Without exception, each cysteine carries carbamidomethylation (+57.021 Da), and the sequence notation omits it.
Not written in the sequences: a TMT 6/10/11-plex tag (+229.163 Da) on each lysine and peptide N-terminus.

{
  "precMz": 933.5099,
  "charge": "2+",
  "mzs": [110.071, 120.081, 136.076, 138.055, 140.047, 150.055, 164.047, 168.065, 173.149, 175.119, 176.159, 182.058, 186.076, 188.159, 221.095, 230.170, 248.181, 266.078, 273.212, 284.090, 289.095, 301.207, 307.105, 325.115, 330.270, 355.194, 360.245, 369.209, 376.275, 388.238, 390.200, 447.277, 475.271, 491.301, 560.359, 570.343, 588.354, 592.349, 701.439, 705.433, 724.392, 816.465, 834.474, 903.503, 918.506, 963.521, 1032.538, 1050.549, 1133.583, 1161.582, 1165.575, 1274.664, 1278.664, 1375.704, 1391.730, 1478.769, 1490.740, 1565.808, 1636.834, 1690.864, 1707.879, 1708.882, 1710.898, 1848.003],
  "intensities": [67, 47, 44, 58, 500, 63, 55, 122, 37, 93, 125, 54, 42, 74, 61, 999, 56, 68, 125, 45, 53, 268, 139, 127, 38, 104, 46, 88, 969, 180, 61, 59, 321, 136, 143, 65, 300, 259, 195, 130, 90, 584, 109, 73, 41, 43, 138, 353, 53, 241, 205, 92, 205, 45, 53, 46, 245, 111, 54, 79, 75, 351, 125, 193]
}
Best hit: ASSILDSEEITDK
P(correct): 0.99
Modifications: only the fixed ones | Matched intensity: 67% | Cleavages seen: 12 of 12 | Protein match: Signal recognition particle subunit SRP68 (NEMVEDRAFT_v1g131967, A7SU98) | Protein positions: 478-490 | Organism: Nematostella vectensis | Neutral mass: 1865.005 Da | Order not shown by the fragments: none
Interpreted peaks:
376.275 y1
491.301 y2
592.349 y3
705.433 y4
834.474 y5
963.521 y6
1050.549 y7
1165.575 y8
1278.664 y9
1478.769 y11
1565.808 y12
301.207 b1
388.238 b2
475.271 b3
588.354 b4
701.439 b5
816.465 b6
903.503 b7
1032.538 b8
1161.582 b9
1274.664 b10
1375.704 b11
1490.740 b12
570.343 b4-H2O
273.212 a1
360.245 a2
447.277 a3
560.359 a4
1133.583 a9
230.170 whole tag

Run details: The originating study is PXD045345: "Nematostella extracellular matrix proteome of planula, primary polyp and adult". The analysed material came from Nematostella vectensis. Conditions of this sample: material: decellularized mesoglea (extracellular matrix). The protease here was trypsin. Acquired on Q Exactive.